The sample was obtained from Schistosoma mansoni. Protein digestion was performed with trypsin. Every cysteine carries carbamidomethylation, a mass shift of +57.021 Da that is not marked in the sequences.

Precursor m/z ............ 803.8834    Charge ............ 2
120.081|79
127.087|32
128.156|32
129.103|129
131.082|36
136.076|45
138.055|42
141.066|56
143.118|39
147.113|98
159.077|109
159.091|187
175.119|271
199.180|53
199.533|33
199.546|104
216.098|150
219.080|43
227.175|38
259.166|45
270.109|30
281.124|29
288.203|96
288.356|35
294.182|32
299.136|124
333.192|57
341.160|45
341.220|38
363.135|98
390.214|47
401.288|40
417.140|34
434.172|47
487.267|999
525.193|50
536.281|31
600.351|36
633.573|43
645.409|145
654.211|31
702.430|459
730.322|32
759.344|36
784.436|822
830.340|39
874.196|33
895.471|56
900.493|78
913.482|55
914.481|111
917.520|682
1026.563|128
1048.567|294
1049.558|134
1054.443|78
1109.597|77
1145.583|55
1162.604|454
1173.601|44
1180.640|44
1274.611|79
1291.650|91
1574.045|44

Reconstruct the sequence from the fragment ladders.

The precursor is at m/z 803.8834, its charge is 2+, and its neutral mass is 1605.752 Da.

y ions in order from the C-terminus, measured from water plus a proton (19.018):
y1 147.113: +128.095 = K
y2 333.192: +186.079 = W
y3 390.214: +57.022 = G
y4 487.267: +97.053 = P
y5 600.351: +113.084 = L/I
y7 784.436: +184.085 = a gap, perhaps P + S
y8 913.482: +129.046 = E
y9 1026.563: +113.081 = L/I
y10 1173.601: +147.038 = M(+15.99)
What is left from the last y ion to MH+: 433.16 = a stretch of undetermined residues

b ions read from the N-terminal end; the starting point is a proton (1.007):
b2 216.098: +215.091 = a gap, perhaps N + T, or Q + S
b3 363.135: +147.037 = M(+15.99)
b4 434.172: +71.037 = A

Result: [215.091 Da]M[Oxidation]AM[Oxidation]LE[184.085 Da]LPGWK, incomplete where a mass is shown. I and L are not distinguished.

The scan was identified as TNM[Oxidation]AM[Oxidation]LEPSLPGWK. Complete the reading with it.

215.091 = TN (calculated 215.091)
184.085 = PS (calculated 184.085)
Total: 1605.753 Da calculated, 1605.752 Da from the precursor.

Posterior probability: 99%
Marked peaks:
ion	m/z
y1-H2O	129.10
y1	147.11
imm W	159.09
b2	216.10
b3-CH4SO	299.14
y2	333.19
internal PGW	341.16
b3	363.14
y3	390.21
b4-NH3	417.14
b4	434.17
y4	487.27
y5	600.35
y7	784.44
y8-H2O	895.47
y8	913.48
y9	1026.56
y10-CH4SO	1109.60
y10	1173.60
y11-CH4SO	1180.64